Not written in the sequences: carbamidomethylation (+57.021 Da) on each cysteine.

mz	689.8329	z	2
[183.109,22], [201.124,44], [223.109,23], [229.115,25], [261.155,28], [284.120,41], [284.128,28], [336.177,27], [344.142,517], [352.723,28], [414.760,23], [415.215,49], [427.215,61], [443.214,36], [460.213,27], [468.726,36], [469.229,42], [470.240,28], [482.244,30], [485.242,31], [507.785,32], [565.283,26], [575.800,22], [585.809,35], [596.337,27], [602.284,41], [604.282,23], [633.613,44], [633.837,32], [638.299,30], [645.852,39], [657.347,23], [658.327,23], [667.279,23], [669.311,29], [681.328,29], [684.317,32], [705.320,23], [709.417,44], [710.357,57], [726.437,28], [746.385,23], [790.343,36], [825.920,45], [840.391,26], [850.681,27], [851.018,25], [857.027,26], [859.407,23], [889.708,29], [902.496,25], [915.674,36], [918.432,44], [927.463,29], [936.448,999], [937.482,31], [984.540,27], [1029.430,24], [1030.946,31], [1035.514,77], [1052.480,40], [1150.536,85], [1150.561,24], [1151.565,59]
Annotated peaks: [(936.448, "y8"), (344.142, "b3"), (1150.536, "y10"), (1035.514, "y9"), (710.357, "y6"), (415.215, "a4"), (201.124, "a2"), (918.432, "y8-H2O"), (469.229, "y8(2+) iso1"), (602.284, "int. PEDLF"), (443.214, "b4"), (468.726, "y8(2+)"), (482.244, "y4"), (669.311, "b6"), (681.328, "prec-NH3(2+)"), (460.213, "y8-NH3(2+)"), (229.115, "b2")]
Assignment: DIDVPEDLFMGK
Probability: 90%
Monoisotopic mass: 1377.6486 Da
Explained intensity: 60%
Backbone bonds with an ion: 5 of 11
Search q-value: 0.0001
Species: Candidatus Lokiarchaeum
Residues the ladder does not order: D1-I2, P5-E6, D7-L8, F9-K12

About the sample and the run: This one is from Candidatus Lokiarchaeum ossiferum. Conditions of this sample: material: formaldehyde-crosslinked cell lysate; treatment: anti-Lokiactin antibody pull-down; extract: immunoprecipitation, on-bead digest. Digest: trypsin. Instrument of acquisition: timsTOF HT.